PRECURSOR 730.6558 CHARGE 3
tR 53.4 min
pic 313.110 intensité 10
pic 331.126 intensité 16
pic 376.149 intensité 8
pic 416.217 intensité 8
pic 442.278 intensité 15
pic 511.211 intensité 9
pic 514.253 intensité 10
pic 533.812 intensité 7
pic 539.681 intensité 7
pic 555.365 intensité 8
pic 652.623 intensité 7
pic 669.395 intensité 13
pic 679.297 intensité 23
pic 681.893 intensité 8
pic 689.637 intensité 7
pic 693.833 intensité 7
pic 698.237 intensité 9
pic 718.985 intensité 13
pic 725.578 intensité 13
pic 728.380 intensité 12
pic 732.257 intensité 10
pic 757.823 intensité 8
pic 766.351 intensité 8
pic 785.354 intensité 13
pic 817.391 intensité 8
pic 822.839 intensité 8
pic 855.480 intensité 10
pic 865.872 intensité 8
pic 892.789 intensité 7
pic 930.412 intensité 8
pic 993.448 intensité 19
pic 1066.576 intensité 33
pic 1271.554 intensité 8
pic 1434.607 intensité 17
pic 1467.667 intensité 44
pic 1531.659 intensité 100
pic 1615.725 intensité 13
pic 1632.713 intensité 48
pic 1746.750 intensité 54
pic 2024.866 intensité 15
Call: DTNLNTPYDYNSIM[Oxidation]HYGR (confidence 0.90)
PTMs: oxidation on M14 | Formula: C94H136N26O33S | Theoretical neutral mass: 2188.9484 Da | Precursor error: -1.3 ppm | Matched intensity: 59% | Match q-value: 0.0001
Peak identities:
y5: 679.30
y8: 993.45
y10: 1271.55
y11: 1434.61
y12: 1531.66
y13: 1632.71
y14: 1746.75
y15++: 930.41
b3: 331.13
y4-H2O: 514.25
y6-CH4SO: 728.38
y12-CH4SO: 1467.67
y12-NH3++: 757.82
b3-H2O: 313.11
int. PYD: 376.15

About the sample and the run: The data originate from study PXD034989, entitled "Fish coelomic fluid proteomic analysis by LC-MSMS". Proteins were subjected to digestion with trypsin. Mass spectrometer used: timsTOF Pro.